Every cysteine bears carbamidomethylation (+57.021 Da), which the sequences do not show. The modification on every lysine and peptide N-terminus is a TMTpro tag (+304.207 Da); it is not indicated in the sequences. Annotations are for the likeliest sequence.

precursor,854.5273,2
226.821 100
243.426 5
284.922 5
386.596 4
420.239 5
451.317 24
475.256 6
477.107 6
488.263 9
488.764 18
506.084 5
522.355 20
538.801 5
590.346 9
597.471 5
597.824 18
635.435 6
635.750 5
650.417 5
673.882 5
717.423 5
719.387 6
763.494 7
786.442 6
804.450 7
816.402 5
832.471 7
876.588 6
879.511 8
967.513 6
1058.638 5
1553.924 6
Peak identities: y1 +K 451.317, y2 +A 522.355, y3 +Q 650.417, y4 +I 763.494, y5 +I 876.588, b1 +D 420.239, b3 +AV 590.346, b4 +E 719.387, b5 +I 832.471, b7 +II 1058.638
Top candidate: DAVEIIIQAK - 0.99
Formula: C65[13C]14H136N14[15N]4O22
Monoisotopic mass: 1707.0428 Da
Cleavages seen: 8 of 9
Source protein: HNH endonuclease (Bd2091, Q6MLC2)
Neutral mass: 1707.040 Da
Order not fixed by the main ion series: A2-V3

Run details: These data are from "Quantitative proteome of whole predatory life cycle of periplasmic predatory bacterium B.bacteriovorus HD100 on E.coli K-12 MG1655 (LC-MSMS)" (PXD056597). Biological source: Bdellovibrio bacteriovorus HD100. The protease here was trypsin. Instrument = Orbitrap Fusion Lumos.